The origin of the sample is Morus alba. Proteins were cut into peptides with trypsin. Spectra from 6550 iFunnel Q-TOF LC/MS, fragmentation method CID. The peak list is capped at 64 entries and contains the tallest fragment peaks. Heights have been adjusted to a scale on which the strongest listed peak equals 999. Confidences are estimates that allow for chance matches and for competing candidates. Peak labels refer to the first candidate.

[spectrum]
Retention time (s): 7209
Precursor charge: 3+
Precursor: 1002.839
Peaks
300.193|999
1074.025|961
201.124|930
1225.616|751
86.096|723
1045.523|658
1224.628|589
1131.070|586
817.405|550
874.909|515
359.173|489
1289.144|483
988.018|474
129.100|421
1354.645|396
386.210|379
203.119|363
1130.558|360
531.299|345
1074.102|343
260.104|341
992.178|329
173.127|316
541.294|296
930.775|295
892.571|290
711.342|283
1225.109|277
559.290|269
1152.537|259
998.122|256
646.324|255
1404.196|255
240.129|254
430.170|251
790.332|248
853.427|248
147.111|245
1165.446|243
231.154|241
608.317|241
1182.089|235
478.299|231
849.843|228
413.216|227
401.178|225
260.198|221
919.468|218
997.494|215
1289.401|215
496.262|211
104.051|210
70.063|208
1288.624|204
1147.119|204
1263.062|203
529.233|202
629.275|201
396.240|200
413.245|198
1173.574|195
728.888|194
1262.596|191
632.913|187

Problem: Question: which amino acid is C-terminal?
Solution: K = lysine.

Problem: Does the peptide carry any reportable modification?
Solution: No.

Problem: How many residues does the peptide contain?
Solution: 27 residues in total.

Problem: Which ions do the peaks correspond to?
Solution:
m/z 300.19: b3
m/z 1074.03: y19^2
m/z 201.12: b2
m/z 86.10: Imm-L/I
m/z 1045.52: y18^2
m/z 1224.63: y22^2
m/z 817.41: y14^2
m/z 874.91: y15^2
m/z 359.17: int(VMQ)
m/z 988.02: y17^2
m/z 1130.56: y20^2
m/z 531.30: a5
m/z 173.13: a2
m/z 559.29: b5
m/z 646.32: b6
m/z 147.11: y1
m/z 478.30: y4
m/z 413.22: b4-H2O
m/z 260.20: y2
m/z 104.05: Imm-M
m/z 70.06: Imm-P
m/z 1288.62: y23^2

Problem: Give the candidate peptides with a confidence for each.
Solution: TVVMQSTIGDLIDPAGWAEWDKDFALK (0.99)

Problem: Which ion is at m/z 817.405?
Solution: The peak at m/z 817.405 comes from y14^2, that is, the last 14 residues (PAGWAEWDKDFALK), charge 2+.

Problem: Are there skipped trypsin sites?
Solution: 1 left uncut: after K22.

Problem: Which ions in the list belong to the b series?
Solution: b2, b3, b5 and b6.

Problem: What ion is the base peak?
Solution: m/z 300.193 = b3; the first 3 residues (TVV), charge 1+.